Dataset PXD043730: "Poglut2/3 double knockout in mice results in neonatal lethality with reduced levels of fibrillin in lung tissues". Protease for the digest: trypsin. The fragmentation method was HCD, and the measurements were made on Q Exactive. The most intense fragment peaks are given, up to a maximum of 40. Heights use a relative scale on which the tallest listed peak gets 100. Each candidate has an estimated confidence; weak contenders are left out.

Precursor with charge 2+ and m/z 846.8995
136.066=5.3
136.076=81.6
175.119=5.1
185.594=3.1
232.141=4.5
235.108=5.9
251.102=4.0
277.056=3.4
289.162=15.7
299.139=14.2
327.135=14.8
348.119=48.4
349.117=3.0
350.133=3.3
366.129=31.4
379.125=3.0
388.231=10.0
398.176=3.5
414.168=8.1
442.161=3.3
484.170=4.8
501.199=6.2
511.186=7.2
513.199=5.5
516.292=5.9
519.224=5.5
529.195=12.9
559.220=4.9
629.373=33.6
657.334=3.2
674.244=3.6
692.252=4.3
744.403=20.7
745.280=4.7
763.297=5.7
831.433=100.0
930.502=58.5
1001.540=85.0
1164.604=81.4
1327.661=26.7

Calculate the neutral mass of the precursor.
First m/z − 1.00728, then × 2: 1691.784 Da.

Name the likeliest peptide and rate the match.
  DSYYYAVSDLQVGGR: firm, 99%

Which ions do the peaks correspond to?
y1 +R 175.119
y2 +G 232.141
y3 +G 289.162
y4 +V 388.231
y5 +Q 516.292
y6 +L 629.373
y7 +D 744.403
y8 +S 831.433
y9 +V 930.502
y10 +A 1001.540
y11 +Y 1164.604
y12 +Y 1327.661
b3 +DSY 366.129
b4 +Y 529.195
b5 +Y 692.252
b6 +A 763.297
b3-H2O 348.119
b4-H2O 511.186
b5-H2O 674.244
b6-H2O 745.280
a4 501.199
int YA 235.108
int SY 251.102
int YY-CO 299.139
int YY 327.135
int SYY 414.168
Imm-Y 136.076

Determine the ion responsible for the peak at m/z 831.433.
The peak at m/z 831.433 belongs to y8, i.e. the last 8 residues (SDLQVGGR), charge 1+.

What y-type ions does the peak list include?
y1, y2, y3, y4, y5, y6, y7, y8, y9, y10, y11 and y12.

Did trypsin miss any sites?
None were missed.